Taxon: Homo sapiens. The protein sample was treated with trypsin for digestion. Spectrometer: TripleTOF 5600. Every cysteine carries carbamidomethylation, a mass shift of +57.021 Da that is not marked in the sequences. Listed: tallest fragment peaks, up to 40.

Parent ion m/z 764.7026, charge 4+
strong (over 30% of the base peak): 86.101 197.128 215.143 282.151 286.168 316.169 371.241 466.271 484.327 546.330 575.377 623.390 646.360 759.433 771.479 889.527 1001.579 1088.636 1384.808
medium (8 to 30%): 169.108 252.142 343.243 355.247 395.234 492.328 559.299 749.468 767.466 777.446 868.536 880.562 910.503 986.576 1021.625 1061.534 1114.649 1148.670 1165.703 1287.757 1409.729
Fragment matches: 771.48: y7+ | 1001.58: y9+ +ET | 1114.65: y10+ +L | 889.53: y17++ | 1088.64: y21++ | 371.24: b4+ | 484.33: b5+ +L | 880.56: b9+ | 1165.70: b12+ +PTS
Potential peptides:
  LGSLLPVLSPTSLPSPLPATLETPVPAFLK (60%)
Precursor neutral mass: 3054.781 Da